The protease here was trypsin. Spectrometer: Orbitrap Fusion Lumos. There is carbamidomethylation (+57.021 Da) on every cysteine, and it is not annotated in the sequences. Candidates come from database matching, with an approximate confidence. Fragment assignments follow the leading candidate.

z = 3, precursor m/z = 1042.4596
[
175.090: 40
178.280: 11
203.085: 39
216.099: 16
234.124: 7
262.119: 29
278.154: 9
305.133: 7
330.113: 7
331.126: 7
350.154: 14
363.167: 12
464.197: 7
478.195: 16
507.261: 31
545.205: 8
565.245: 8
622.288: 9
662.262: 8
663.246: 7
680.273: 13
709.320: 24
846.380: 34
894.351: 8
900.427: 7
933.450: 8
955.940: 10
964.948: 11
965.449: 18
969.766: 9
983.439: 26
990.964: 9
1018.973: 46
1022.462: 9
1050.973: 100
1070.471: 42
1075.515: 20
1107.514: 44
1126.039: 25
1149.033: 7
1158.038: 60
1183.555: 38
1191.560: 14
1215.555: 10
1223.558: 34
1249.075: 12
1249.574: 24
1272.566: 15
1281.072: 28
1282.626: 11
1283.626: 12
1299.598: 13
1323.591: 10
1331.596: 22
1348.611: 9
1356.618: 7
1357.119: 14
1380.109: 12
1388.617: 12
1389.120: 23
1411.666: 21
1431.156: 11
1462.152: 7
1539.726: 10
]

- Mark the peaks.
  175.090  a2
203.085  b2
216.099  NT internal
234.124  FN-CO internal
262.119  FN internal
278.154  y2
331.126  NTD internal
350.154  b3
363.167  FNT internal
464.197  b4
478.195  FNTD internal
507.261  y4
565.245  b5
622.288  y5
662.262  b6-H2O
663.246  b6-NH3
680.273  b6
709.320  y6
846.380  y7
894.351  b8-H2O
900.427  y15 2+
955.940  y16-H2O 2+
964.948  y16 2+
965.449  y16 2+ M+1
983.439  y8
1018.973  y18-CH4SO 2+
1022.462  y17 2+
1050.973  y18 2+
1070.471  y9
1075.515  y19-CH4SO 2+
1107.514  y19 2+
1126.039  y20-CH4SO 2+
1149.033  y20-H2O 2+
1158.038  y20 2+
1183.555  y10
1191.560  y21-CH4SO 2+
1223.558  y21 2+
1249.075  y22-CH4SO 2+
1249.574  y22-CH4SO 2+ M+1
1272.566  y22-NH3 2+
1281.072  y22 2+
1282.626  y11
1283.626  y11 M+1
1299.598  y23-CH4SO 2+
1331.596  y23 2+
1356.618  y24-CH4SO 2+
1357.119  y24-CH4SO 2+ M+1
1380.109  y24-NH3 2+
1388.617  y24 2+
1389.120  y24 2+ M+1
1411.666  y12
1462.152  y25 2+
1539.726  y13

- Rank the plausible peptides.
  AMFNTDMTIGDEM[+15.9949]LQEVLSHHSDTQMK, 99%

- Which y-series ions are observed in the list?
  y2, y4, y5, y6, y7, y8, y9, y10, y11, y12, y13, y15, y16, y17, y18, y19, y20, y21, y22, y23, y24 and y25.

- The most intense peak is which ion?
  m/z 1050.973 is assigned as y18 2+, that is, the last 18 residues (GDEMLQEVLSHHSDTQMK), charge 2+.

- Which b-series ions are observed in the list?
  b2, b3, b4, b5 and b6.